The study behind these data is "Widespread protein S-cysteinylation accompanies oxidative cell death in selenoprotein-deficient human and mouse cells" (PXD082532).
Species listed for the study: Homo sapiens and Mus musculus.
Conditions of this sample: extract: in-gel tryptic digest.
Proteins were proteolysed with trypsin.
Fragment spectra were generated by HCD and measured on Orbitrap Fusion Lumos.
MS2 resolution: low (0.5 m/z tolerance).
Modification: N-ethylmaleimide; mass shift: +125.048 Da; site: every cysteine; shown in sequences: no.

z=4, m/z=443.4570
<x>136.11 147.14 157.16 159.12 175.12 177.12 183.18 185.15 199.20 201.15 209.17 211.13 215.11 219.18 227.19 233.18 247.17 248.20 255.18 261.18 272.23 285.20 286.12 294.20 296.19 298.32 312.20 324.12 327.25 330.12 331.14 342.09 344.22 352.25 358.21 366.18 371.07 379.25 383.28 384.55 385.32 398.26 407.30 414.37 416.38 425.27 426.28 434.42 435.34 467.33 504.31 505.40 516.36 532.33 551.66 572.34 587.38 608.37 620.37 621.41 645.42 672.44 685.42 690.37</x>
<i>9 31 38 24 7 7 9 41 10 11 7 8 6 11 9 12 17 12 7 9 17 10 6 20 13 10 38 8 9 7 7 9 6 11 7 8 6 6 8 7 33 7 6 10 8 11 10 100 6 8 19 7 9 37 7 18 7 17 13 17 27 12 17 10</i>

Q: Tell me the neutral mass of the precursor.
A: 1769.799 Da, calculated as (m/z − 1.00728) × 4.

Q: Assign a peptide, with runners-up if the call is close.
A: GFHCESSAHWPIFK 0.99

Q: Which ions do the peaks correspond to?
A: 147.14 [y1] | 159.12 [Imm-W] | 177.12 [a2] | 294.20 [y2] | 324.12 [b3-H2O] | 342.09 [b3] | 407.30 [y3] | 414.37 [y6^2+] | 504.31 [y4] | 505.40 [y4 13C] | 532.33 [b9-H2O^2+] | 672.44 [y5-H2O] | 690.37 [y5]

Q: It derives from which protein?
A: Eukaryotic translation initiation factor 3 subunit B (EIF3B, P55884, Homo sapiens), residues 417 to 430; it is shared, with other genes numbering 1.